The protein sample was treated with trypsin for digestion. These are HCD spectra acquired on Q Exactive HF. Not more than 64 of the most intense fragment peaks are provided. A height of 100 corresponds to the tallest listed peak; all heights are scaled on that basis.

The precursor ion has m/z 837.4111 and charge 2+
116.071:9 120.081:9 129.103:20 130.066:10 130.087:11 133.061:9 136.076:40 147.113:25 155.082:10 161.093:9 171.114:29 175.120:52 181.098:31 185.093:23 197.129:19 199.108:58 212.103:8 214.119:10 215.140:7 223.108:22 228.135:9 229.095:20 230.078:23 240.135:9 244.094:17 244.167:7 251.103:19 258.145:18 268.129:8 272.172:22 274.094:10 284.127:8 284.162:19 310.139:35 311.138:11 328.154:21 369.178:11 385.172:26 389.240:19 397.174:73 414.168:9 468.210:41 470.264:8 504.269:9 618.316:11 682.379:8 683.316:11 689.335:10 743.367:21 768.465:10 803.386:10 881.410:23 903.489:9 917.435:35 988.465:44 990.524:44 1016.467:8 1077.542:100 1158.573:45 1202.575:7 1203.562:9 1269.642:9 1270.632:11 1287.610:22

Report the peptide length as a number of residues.
16 residues in total.

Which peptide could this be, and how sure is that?
1. TSPTEGLANNANDLEK | 99%

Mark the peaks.
1158.573: y11, 988.465: y9, 917.435: y8, 385.172: internal PTEG, 147.113: y1, 1287.610: y12, 743.367: y14++, 129.103: y1-H2O, 389.240: y3, 258.145: a3, 130.087: y1-NH3, 369.178: b4-H2O, 618.316: y5, 803.386: y7, 689.335: y6, 161.093: a2, 504.269: y4, 268.129: b3-H2O

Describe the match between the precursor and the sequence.
Expected m/z 837.4025; deviation +10.3 ppm.